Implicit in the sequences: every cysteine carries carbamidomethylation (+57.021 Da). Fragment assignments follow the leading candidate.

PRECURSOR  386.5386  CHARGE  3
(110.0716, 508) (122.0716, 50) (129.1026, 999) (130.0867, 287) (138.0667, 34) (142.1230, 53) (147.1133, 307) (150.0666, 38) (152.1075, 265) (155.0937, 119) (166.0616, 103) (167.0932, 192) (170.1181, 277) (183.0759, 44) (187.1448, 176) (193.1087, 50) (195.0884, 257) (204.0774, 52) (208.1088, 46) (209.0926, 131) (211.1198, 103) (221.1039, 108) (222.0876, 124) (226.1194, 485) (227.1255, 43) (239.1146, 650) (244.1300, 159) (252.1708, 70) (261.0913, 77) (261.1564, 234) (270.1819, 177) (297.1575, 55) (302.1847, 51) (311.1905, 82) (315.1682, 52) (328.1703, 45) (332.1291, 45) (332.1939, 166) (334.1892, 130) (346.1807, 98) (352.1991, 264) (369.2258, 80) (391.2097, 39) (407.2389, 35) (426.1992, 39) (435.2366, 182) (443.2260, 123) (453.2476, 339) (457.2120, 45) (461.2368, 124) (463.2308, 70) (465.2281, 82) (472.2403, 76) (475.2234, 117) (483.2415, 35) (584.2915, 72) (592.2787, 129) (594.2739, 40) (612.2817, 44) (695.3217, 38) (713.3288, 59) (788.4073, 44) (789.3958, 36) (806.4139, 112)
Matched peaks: imm(H) (110.0716), y1-H2O (129.1026), y1-NH3 (130.0867), y1 (147.1133), a2 (187.1448), y2-NH3 (244.1300), y2 (261.1564), y3-NH3 (315.1682), internal MEA (332.1291), y3 (332.1939), b3-H2O (334.1892), b3 (352.1991), internal THK(+86.04)-H2O (435.2366), y4-H2O (443.2260), internal THK(+86.04) (453.2476), internal K(+86.04)ME-H2O (457.2120), y4 (461.2368), y7-H2O²⁺ (463.2308), y7²⁺ (472.2403), internal K(+86.04)ME (475.2234), internal HK(+86.04)M (483.2415), internal THK(+86.04)M (584.2915), y5 (592.2787), internal HK(+86.04)ME (612.2817), y6-H2O (788.4073), y6 (806.4139)
Ranking:
  LTHK(+86.04)MEANK 90%
Formula: C49H84N14O16S | Intensity explained: 53% | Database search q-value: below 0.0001 | From protein: Stathmin (Stmn1, P54227) | Residues: 101-109 | Measured neutral mass: 1156.594 Da | Residues the ladder does not order: L1-T2

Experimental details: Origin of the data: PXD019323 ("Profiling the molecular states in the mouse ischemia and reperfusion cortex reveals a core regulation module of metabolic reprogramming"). The sample originates from Mus musculus. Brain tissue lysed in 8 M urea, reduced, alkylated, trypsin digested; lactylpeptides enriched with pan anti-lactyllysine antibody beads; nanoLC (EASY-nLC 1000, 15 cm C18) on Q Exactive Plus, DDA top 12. Proteins were subjected to digestion with trypsin. Acquisition details: instrument Q Exactive Plus, fragmentation HCD.